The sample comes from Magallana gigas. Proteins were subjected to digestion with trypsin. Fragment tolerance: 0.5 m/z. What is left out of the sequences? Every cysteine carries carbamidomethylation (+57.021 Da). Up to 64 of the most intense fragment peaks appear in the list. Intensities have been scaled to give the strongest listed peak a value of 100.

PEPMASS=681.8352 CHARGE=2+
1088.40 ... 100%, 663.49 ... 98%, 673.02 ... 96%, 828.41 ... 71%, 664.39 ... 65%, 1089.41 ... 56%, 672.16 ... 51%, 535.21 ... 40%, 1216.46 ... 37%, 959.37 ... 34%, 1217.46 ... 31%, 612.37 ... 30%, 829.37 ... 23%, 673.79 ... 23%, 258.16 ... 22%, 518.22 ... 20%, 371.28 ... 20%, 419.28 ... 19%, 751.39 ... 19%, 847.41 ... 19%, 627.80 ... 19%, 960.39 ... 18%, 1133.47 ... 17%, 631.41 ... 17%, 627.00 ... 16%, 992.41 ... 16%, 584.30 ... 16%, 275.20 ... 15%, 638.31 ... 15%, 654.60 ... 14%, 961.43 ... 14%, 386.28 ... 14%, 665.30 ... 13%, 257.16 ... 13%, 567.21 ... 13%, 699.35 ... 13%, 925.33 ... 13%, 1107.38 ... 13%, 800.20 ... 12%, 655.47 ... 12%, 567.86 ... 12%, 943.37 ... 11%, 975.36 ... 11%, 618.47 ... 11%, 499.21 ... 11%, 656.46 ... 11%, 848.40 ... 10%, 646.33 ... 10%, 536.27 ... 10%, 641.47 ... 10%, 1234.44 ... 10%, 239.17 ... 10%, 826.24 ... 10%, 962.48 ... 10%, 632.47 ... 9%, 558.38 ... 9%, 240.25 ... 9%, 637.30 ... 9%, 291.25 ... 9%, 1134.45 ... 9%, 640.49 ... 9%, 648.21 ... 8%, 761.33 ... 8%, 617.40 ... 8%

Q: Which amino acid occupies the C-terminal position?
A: K, that is, lysine.

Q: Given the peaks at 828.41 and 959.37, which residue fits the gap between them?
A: gap=130.96; residue=methionine (M); residue mass=131.04

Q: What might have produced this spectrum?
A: VRDQLSEMEQK (prob. 99%)

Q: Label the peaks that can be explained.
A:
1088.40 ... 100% b9, 663.49 ... 98% n/a, 673.02 ... 96% parent-H2O++, 828.41 ... 71% b7, 664.39 ... 65% n/a, 1089.41 ... 56% b9 isotope, 672.16 ... 51% n/a, 535.21 ... 40% y4, 1216.46 ... 37% b10, 959.37 ... 34% b8, 1217.46 ... 31% b10 isotope, 612.37 ... 30% b5, 829.37 ... 23% b7 isotope, 673.79 ... 23% n/a, 258.16 ... 22% y2-NH3, 518.22 ... 20% y4-NH3, 371.28 ... 20% b3, 419.28 ... 19% n/a, 751.39 ... 19% y6, 847.41 ... 19% y7-NH3, 627.80 ... 19% n/a, 960.39 ... 18% b8 isotope, 1133.47 ... 17% n/a, 631.41 ... 17% n/a, 627.00 ... 16% n/a, 992.41 ... 16% y8, 584.30 ... 16% n/a, 275.20 ... 15% y2, 638.31 ... 15% n/a, 654.60 ... 14% n/a, 961.43 ... 14% n/a, 386.28 ... 14% y3-H2O, 665.30 ... 13% n/a, 257.16 ... 13% y2-H2O, 567.21 ... 13% n/a, 699.35 ... 13% b6, 925.33 ... 13% n/a, 1107.38 ... 13% y9, 800.20 ... 12% n/a, 655.47 ... 12% n/a, 567.86 ... 12% n/a, 943.37 ... 11% n/a, 975.36 ... 11% n/a, 618.47 ... 11% n/a, 499.21 ... 11% b4, 656.46 ... 11% n/a, 848.40 ... 10% y7-NH3 isotope, 646.33 ... 10% n/a, 536.27 ... 10% y4 isotope, 641.47 ... 10% n/a, 1234.44 ... 10% n/a, 239.17 ... 10% b2-NH3, 826.24 ... 10% n/a, 962.48 ... 10% n/a, 632.47 ... 9% n/a, 558.38 ... 9% n/a, 240.25 ... 9% n/a, 637.30 ... 9% n/a, 291.25 ... 9% n/a, 1134.45 ... 9% n/a, 640.49 ... 9% n/a, 648.21 ... 8% n/a, 761.33 ... 8% n/a, 617.40 ... 8% n/a